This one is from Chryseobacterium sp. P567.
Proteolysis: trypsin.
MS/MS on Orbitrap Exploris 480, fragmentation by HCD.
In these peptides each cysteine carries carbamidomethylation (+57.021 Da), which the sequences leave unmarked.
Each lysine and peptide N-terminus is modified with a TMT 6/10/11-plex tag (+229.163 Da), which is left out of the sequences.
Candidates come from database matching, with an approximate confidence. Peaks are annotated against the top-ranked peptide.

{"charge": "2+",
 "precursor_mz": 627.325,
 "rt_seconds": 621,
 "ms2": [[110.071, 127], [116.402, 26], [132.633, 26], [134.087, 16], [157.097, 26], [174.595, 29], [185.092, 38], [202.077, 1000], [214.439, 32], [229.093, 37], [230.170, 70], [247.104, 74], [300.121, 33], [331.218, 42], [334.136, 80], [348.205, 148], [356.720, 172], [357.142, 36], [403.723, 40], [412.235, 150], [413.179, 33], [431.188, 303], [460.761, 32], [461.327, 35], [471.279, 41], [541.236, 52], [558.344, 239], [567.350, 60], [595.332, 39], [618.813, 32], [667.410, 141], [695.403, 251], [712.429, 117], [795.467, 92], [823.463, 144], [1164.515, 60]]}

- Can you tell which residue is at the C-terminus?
  That is glycine (G).

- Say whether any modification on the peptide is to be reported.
  No.

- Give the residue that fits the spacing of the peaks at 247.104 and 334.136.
  Subtraction gives 87.032, which matches the residue mass of serine (S) (87.032).

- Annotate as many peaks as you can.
  431.188 = y5+, 695.403 = b4+, 558.344 = b3+, 412.235 = b5++, 823.463 = b5+, 667.410 = a4+, 110.071 = imm. H, 795.467 = a5+, 334.136 = y4+, 247.104 = y3+, 230.170 = whole tag, 541.236 = y6-H2O+, 331.218 = b1+, 403.723 = b5-NH3++, 185.092 = internal-PS, 229.093 = y3-H2O+, 413.179 = y5-H2O+, 460.761 = b6++, 618.813 = parent-NH3++, 157.097 = internal-PS-CO

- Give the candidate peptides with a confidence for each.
  TLNHQPSNGG, very strong, 99%

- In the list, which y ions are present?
  y3, y4 and y5.

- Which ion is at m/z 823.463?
  m/z 823.463 is labelled b5+, which refers to the first 5 residues (TLNHQ), charge 1+.

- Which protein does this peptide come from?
  DinB family protein (EU348_14585, A0A411DPV2, Chryseobacterium indologenes), residues 31 to 40.

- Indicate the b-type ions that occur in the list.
  b1, b3, b4, b5 and b6.